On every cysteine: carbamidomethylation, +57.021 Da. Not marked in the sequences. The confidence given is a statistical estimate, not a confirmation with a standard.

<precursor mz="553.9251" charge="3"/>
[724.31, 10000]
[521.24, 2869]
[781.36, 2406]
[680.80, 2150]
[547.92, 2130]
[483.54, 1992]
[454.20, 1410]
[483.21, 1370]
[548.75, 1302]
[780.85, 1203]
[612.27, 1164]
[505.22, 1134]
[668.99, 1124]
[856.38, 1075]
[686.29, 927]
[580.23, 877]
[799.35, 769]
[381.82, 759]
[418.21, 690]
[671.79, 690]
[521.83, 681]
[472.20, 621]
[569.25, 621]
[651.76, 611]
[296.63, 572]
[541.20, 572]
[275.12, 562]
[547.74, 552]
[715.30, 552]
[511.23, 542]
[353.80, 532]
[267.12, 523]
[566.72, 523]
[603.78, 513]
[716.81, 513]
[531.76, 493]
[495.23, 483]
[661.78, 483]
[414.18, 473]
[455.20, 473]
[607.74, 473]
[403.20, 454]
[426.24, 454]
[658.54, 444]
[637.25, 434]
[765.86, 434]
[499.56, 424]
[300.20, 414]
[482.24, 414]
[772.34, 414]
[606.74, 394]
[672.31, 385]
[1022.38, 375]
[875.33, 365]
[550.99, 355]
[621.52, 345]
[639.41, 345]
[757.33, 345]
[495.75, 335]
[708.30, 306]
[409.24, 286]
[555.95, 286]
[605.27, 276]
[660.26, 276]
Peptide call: VISHETHGEDEHAAK
Probability: 99%
PTMs: none
Precursor mass error: -6.9 ppm
Share of listed intensity explained: 53%
Residues whose order the peaks leave open: T6-H7, E9-E11
Ion assignments: 426.24 y4 | 799.35 y7 | 856.38 y8 | 547.74 y10²⁺ | 612.27 y11²⁺ | 680.80 y12²⁺ | 454.20 y12³⁺ | 724.31 y13²⁺ | 483.21 y13³⁺ | 780.85 y14²⁺ | 686.29 b12²⁺ | 757.33 b14²⁺ | 781.36 y7-H2O | 671.79 y12-H2O²⁺ | 715.30 y13-H2O²⁺ | 772.34 y14-NH3²⁺ | 547.92 parent-H2O³⁺ | 483.54 y13³⁺ 13C

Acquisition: Origin (species): Flavobacterium sp. F52. Recorded for this sample: strain: DSM2064 (UW101); material: whole cells; medium: minimal A medium with glucose. Proteolysis was carried out with trypsin. Run on Orbitrap Fusion.